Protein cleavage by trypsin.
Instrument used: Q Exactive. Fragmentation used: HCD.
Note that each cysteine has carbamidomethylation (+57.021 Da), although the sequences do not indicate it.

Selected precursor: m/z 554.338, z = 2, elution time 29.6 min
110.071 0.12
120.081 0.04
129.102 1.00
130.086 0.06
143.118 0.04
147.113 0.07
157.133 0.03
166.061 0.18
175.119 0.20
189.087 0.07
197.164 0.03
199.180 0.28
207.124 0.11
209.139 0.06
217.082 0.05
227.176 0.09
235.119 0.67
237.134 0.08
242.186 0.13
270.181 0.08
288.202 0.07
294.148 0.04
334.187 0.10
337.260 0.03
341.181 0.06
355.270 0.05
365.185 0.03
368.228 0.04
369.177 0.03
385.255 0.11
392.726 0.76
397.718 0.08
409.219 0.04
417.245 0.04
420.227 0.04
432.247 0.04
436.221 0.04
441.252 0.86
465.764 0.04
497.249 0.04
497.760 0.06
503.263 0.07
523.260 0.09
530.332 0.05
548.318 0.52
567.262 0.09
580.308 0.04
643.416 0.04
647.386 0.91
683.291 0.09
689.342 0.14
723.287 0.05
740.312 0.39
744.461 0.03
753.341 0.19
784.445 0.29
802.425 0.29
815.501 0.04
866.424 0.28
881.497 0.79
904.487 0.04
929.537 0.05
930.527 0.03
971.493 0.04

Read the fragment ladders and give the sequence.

Precursor m/z = 554.338, charge = 2+, neutral mass = 1106.661 Da.

The y ladder begins at 19.018 (water plus a proton) and is read from the C-terminus:
y1 175.119: +156.101 = R
y2 288.202: +113.083 = L/I
y3 385.255: +97.053 = P
y4 548.318: +163.063 = Y
y5 647.386: +99.068 = V
y6 784.445: +137.059 = H
y7 881.497: +97.052 = P
The gap from the last y ion to the whole peptide (MH+) is 226.17, which corresponds to tentatively L/I + L/I

Reading, N- to C-terminus: <gap 226.17>PHVYPLR (unresolved stretches are given as masses). Any L could be I.

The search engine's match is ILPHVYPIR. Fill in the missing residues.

The gap of 226.17 is IL, calculated 226.168.
Calculated mass 1106.660 Da; observed 1106.661 Da.

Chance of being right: 0.99
Interpreted peaks: 175.119: y1+, 288.202: y2+, 385.255: y3+, 548.318: y4+, 647.386: y5+, 784.445: y6+, 392.726: y6++, 881.497: y7+, 441.252: y7++, 227.176: b2+, 368.228: y3-NH3+, 199.180: a2+, 207.124: int(PH-CO), 209.139: int(HV-CO), 235.119: int(PH), 237.134: int(HV), 334.187: int(PHV), 497.249: int(PHVY), 110.071: imm H
Probable second peptide in the scan: SEADSDKNATILELR (3+), giving 217.082: b2+, 417.245: y3+, 530.332: y4+, 643.416: y5+, 744.461: y6+, 815.501: y7+, 929.537: y8+